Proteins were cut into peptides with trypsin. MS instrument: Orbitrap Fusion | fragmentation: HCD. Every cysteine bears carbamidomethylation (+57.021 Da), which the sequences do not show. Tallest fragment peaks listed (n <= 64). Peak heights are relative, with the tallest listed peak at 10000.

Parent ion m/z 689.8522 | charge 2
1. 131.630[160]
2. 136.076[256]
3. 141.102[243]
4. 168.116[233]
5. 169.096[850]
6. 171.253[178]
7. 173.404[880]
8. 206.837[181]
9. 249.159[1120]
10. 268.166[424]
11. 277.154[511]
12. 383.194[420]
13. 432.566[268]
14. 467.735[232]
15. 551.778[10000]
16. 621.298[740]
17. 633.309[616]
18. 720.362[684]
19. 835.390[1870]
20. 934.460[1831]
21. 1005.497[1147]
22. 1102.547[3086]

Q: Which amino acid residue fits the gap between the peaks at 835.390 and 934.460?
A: Gap of 99.070 observed, consistent with residue mass 99.068 for valine (V).

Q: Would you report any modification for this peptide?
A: The answer is no.

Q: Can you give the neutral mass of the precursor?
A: 1377.690 Da, where the mass equals 2 times (m/z − 1.00728).

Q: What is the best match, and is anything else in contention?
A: LYPAVDVNGSSTR [secure]

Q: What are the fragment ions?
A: {"136.076": "imm(Y)", "141.102": "internal-PA-CO", "169.096": "internal-PA", "249.159": "a2", "268.166": "internal-PAV", "277.154": "b2", "383.194": "internal-PAVD", "467.735": "y9^2+", "551.778": "y11^2+", "621.298": "y6", "633.309": "y12^2+", "720.362": "y7", "835.390": "y8", "934.460": "y9", "1005.497": "y10", "1102.547": "y11"}

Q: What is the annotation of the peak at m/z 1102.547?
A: Assignment for m/z 1102.547: y11, i.e. the last 11 residues (PAVDVNGSSTR), charge 1+.

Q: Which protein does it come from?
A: Transcription termination factor Rho (rho, A0A0D8FWA6), residues 524 to 536.

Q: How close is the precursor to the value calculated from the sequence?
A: The m/z should be 689.8517 in theory, so the error is +0.7 ppm.

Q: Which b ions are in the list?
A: b2.